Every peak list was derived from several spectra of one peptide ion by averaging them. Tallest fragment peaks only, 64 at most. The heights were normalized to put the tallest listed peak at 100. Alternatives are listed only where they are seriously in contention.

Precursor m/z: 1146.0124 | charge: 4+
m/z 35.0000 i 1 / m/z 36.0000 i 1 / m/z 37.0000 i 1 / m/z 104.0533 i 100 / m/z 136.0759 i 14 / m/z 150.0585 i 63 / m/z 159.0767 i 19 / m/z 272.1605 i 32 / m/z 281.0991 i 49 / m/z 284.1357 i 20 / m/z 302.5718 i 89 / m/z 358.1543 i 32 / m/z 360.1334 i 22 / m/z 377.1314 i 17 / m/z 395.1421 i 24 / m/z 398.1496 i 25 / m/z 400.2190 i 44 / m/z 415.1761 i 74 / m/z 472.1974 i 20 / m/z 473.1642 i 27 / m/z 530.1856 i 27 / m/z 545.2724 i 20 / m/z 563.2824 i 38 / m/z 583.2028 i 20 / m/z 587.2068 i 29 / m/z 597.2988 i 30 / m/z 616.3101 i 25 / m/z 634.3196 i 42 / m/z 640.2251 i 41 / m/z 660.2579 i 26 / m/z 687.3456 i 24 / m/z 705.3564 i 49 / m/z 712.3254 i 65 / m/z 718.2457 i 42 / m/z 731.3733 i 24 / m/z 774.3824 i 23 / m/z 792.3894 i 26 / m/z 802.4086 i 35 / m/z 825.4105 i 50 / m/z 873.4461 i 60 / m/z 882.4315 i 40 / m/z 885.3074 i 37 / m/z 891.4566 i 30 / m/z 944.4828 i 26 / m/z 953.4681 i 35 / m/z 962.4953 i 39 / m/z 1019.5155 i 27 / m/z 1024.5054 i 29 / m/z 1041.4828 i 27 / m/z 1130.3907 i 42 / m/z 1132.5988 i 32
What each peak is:
104.0533 → imm. M
136.0759 → imm. Y
150.0585 → y1
159.0767 → b2
272.1605 → b3
281.0991 → y2
377.1314 → y4-H2O
395.1421 → y4
400.2190 → b4
545.2724 → b5-H2O
563.2824 → b5
583.2028 → y6
616.3101 → b6-H2O
634.3196 → b6
640.2251 → y7
687.3456 → b7-H2O
705.3564 → b7
774.3824 → b8-H2O
792.3894 → b8
873.4461 → b9-H2O
885.3074 → y10
891.4566 → b9
944.4828 → b10-H2O
962.4953 → b10
1019.5155 → b11
1130.3907 → y13
1132.5988 → b12
First choice: SALQYAASVAGLMITTEC[Carbamidomethyl]MVTDLPKN[Deamidated]DAADLGAAGGMGGMGGMGGMM
Chance of being right: 0.90
Also possible: none
Mods: carbamidomethylation on C18 and deamidation on N26
Matched intensity: 56%
From protein: Chaperonin GroEL (groEL, P0A6F5)
Residues: 502-548
Order taken from the database: S1-A2, M13-A34, G35-M37, G38-M40, G42-M43

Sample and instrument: The sample material stems from Escherichia coli. Tandem mass spectra were obtained by HCD.